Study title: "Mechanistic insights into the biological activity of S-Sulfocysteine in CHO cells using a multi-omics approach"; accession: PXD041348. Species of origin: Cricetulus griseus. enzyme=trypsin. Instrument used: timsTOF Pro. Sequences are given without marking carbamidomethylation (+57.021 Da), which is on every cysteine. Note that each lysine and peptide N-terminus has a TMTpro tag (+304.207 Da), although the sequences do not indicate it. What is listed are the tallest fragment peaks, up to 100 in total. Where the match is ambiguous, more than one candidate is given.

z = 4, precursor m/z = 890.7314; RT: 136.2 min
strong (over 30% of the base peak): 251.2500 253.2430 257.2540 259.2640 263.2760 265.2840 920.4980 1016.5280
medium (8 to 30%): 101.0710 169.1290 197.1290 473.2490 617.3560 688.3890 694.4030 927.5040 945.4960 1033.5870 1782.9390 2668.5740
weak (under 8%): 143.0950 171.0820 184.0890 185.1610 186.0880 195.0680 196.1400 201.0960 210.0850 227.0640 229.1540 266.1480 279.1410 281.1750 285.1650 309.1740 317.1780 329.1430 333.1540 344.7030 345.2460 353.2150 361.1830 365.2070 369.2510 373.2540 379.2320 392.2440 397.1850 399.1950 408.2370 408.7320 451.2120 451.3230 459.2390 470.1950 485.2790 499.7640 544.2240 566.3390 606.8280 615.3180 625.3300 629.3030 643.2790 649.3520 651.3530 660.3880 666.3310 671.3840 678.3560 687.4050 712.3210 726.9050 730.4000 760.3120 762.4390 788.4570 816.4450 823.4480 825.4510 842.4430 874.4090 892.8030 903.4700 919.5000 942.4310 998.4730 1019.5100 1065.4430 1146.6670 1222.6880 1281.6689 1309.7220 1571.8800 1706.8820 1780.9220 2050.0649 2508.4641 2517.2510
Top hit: SPQAQEAPVSIVGGQTGCTIQLLPEQDK (prob. 0.90)
Elemental formula: C141[13C]14H257N37[15N]4O51S
Calculated monoisotopic mass: 3558.8849 Da
Mass error: +3.3 ppm
Share of listed intensity explained: 32%
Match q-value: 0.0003
Precursor neutral mass: 3558.896 Da
Stretches of unproven order: P2-Q3, P8-Q21
Labelled peaks: 920.4980 [y5], 1016.5280 [b7], 688.3890 [b4], 617.3560 [b3], 945.4960 [b6], 101.0710 [imm Q], 1033.5870 [y6], 694.4030 [y3], 392.2440 [b1], 903.4700 [y5-NH3], 816.4450 [b5], 1281.6689 [b10-H2O], 823.4480 [y4], 566.3390 [y2], 451.3230 [y1], 1146.6670 [y7], 329.1430 [int. AQE], 788.4570 [a5]